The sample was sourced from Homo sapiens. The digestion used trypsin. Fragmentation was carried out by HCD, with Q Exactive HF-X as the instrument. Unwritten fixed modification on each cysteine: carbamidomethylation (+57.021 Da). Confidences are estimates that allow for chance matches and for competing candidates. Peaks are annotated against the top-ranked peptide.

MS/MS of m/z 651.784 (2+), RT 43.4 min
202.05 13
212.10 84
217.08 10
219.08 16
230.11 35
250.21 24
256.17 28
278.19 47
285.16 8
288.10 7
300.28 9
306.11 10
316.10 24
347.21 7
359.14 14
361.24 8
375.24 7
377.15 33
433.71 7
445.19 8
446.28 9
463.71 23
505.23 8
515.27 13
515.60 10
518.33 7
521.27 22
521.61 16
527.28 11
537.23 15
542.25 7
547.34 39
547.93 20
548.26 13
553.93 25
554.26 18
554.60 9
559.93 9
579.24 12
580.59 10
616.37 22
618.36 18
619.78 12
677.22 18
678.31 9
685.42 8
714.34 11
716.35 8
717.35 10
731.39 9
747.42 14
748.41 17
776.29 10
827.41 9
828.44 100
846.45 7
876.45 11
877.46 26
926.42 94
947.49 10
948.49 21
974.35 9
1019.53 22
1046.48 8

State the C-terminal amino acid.
K (lysine).

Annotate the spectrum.
ion	m/z
y2	250.21
y5	547.34
y6	714.34
y8	926.42
y8²⁺	463.71
y9²⁺	537.23
b3	230.11
b4	377.15
y3-H2O	361.24
y6-H3PO4	616.37
y7-H3PO4	731.39
y8-H3PO4	828.44
y9-CH4SO²⁺	505.23
b3-H2O	212.10
b4-H2O	359.14
prec-CH4SO²⁺	619.78
AM(ox) internal	219.08
SAM(ox)-H2O internal	288.10
SAM(ox) internal	306.11
PDS(ph)PAE internal	677.22

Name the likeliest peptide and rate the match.
ASAM(ox)PDS(ph)PAEVK(+4) (99%)

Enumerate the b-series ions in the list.
b3 and b4.

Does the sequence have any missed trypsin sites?
There are none.

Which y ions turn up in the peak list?
y2, y5, y6, y8 and y9.